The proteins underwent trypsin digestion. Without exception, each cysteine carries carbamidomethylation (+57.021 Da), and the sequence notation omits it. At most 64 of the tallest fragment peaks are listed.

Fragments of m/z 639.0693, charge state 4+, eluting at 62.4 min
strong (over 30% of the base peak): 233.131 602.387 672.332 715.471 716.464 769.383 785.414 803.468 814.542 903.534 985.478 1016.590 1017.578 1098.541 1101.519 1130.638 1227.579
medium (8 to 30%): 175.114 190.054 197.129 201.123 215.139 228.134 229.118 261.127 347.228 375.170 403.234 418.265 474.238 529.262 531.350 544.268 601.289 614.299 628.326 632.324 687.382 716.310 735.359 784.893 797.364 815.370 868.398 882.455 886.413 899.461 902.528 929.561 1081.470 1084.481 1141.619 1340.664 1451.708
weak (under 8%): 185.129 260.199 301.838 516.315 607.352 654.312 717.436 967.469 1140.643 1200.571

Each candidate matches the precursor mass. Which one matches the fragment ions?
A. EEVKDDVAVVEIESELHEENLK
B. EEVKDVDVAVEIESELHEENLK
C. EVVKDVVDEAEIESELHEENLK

The peptide is EEVKDDVAVVEIESELHEENLK (A). b and y ions matched in the spectrum: 15 for A, 13 for B and 10 for C.

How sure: high
Peak annotations: y2 260.20 | b5 601.29 | y10^2 614.30 | y5 632.32 | b6 716.31 | y12^2 735.36 | y6 769.38 | y13^2 784.89 | b7-18 797.36 | b7 815.37 | b8-18 868.40 | y7 882.46 | b8 886.41 | b9-18 967.47 | b9 985.48 | y9 1098.54 | y10 1227.58 | y11 1340.66 | y12-18 1451.71
Probable co-eluting peptide: KSEGAAGALNSDVLAIASLK [z=3] - y3 347.23 | y4 418.27 | y5 531.35 | b6 544.27 | y6 602.39 | b8 672.33 | y7 715.47 | b9 785.41 | y8 814.54 | b10 899.46 | y9 929.56 | b12 1101.52 | y11 1130.64